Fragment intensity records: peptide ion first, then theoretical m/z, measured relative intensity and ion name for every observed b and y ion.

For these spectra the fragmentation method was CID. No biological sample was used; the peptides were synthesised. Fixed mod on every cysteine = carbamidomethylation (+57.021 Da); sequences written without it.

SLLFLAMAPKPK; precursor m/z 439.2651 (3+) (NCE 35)
201.123,11 b2
314.207,3 b3
372.261,2 y3
428.260,4 y8 2+
469.313,2 y4
501.794,14 y9 2+
558.336,100 y10 2+

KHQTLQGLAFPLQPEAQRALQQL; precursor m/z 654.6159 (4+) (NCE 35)
260.160,7 y2
388.219,8 y3
407.896,13 b11 3+
445.591,7 b12 3+
453.761,4 b8 2+
488.277,25 b13 3+
489.280,11 b9 2+
501.303,3 y4
562.814,39 b10 2+
563.642,8 b15 3+
572.340,5 y5
577.320,23 y10 2+
587.321,4 b16 3+
611.341,12 b11 2+
630.007,2 b17 3+
641.349,3 y11 2+
667.883,15 b12 2+
682.041,6 b18 3+
705.720,36 b19 3+
728.441,2 y6
731.912,87 b13 2+
743.415,68 b20 3+
746.418,4 y13 2+
780.438,3 b14 2+
786.101,100 b21 3+
819.952,6 y14 2+
828.787,50 b22 3+
829.787,34 y22 3+
844.960,3 b15 2+
855.470,2 y15 2+
856.500,3 y7
880.478,2 b16 2+
927.537,2 y8
977.553,2 b9
1022.558,8 b18 2+
1058.077,2 b19 2+
1114.619,2 b20 2+
1124.621,3 b10
1153.632,10 y10

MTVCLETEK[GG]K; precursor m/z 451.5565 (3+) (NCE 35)
147.113,3 y1
195.129,5 y2 2+
233.095,14 b2
259.650,3 y3 2+
310.174,13 y4 2+
332.164,3 b3
374.695,4 y5 2+
389.251,15 y2
431.237,8 y6 2+
492.194,15 b4
511.253,19 y7 2+
518.293,12 y3
560.787,42 y8 2+
603.778,3 b9 2+
605.279,9 b5
611.311,100 y9 2+
619.341,73 y4
734.321,4 b6
748.384,5 y5
861.468,2 y6
1021.498,1 y7

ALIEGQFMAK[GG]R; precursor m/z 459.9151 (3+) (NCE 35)
185.128,7 b2
298.213,2 b3
383.705,1 y5 2+
417.257,2 y2
427.255,2 b4
447.734,3 y6 2+
476.245,5 y7 2+
488.294,4 y3
540.766,12 y8 2+
597.308,100 y9 2+
619.334,1 y4
759.404,1 b7

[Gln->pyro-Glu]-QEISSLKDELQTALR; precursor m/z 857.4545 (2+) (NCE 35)
288.203,4 y2
354.166,23 b3
359.240,5 y3
441.198,13 b4
442.722,4 b8 2+
460.288,12 y4
537.301,13 y9 2+
588.346,16 y5
593.843,4 y10 2+
637.359,10 y11 2+
641.314,2 b6
680.875,22 y12 2+
701.430,26 y6
737.417,24 y13 2+
769.409,2 b7
770.399,2 b14 2+
801.938,4 y14 2+
830.473,45 y7
884.436,17 b8
945.500,100 y8
1013.479,8 b9
1073.595,67 y9
1126.563,2 b10
1186.679,14 y10
1254.621,4 b11
1273.711,7 y11
1360.743,4 y12
1426.706,2 b13
1539.790,2 b14

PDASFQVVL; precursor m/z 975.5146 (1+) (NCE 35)
284.124,2 b3
371.156,3 b4
458.297,3 y4
518.225,5 b5
605.366,1 y5
646.283,27 b6
745.352,86 b7
844.420,100 b8

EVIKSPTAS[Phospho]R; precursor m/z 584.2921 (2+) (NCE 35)
175.119,21 y1
229.118,24 b2
279.168,1 b5 2+
306.131,2 y5 2+
327.695,3 b6 2+
342.117,27 y2
349.647,5 y6 2+
413.154,16 y3
470.297,100 b4
497.236,19 b9 2+
514.202,36 y4
519.771,25 y9 2+
557.329,61 b5
611.255,35 y5
654.382,2 b6
698.287,67 y6
755.430,7 b7
826.382,30 y7
939.466,11 y8
993.465,14 b9
1038.534,5 y9

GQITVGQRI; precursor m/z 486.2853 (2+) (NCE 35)
186.087,38 b2
286.679,1 y5 2+
288.203,12 y2
299.171,27 b3
393.745,15 y7 2+
400.219,18 b4
416.262,9 y3
420.738,42 b8 2+
473.283,100 y4
499.287,20 b5
556.309,4 b6
572.352,35 y5
673.399,86 y6
684.367,6 b7
786.483,37 y7
840.469,3 b8

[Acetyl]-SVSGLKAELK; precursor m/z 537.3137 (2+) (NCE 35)
229.118,6 b2
260.197,67 y2
316.150,4 b3
373.172,15 b4
379.742,8 y7 2+
389.239,3 y3
423.258,36 y8 2+
460.277,21 y4
464.261,3 b9 2+
472.792,43 y9 2+
486.256,11 b5
588.372,22 y5
614.351,1 b6
685.388,12 b7
701.456,12 y6
758.477,41 y7
814.430,100 b8
845.509,44 y8
927.515,7 b9
944.578,2 y9

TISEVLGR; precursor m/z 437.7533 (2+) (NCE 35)
175.119,4 y1
215.139,30 b2
232.140,7 y2
302.171,3 b3
330.687,2 y6 2+
345.224,8 y3
387.229,1 y7 2+
431.214,3 b4
444.293,5 y4
530.282,3 b5
573.336,5 y5
643.366,4 b6
660.367,100 y6
700.388,1 b7

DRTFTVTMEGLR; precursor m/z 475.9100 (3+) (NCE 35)
173.116,2 y3 2+
175.119,15 y1
187.095,4 b3 2+
237.637,3 y4 2+
260.629,2 b4 2+
272.135,3 b2
288.203,11 y2
303.157,28 y5 2+
311.153,7 b5 2+
345.224,100 y3
353.681,94 y6 2+
360.687,34 b6 2+
373.183,4 b3
403.215,15 y7 2+
411.211,64 b7 2+
453.739,44 y8 2+
474.267,4 y4
520.251,14 b4
527.273,10 y9 2+
541.253,54 b9 2+
569.763,13 b10 2+
577.797,5 y10 2+
605.308,60 y5
621.299,26 b5
626.306,16 b11 2+
655.848,8 y11 2+
706.355,59 y6
720.367,58 b6
805.424,3 y7
821.415,23 b7

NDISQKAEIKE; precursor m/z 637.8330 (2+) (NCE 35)
230.077,16 b2
276.155,36 y2
343.161,42 b3
389.239,39 y3
430.193,6 b4
443.717,2 b8 2+
466.756,8 y8 2+
500.259,6 b9 2+
518.282,11 y4
523.298,80 y9 2+
558.252,6 b5
564.306,8 b10 2+
580.812,15 y10 2+
589.319,23 y5
686.347,5 b6
717.414,20 y6
757.384,12 b7
845.473,10 y7
886.427,71 b8
932.505,67 y8
999.511,100 b9
1045.589,10 y9
1127.605,1 b10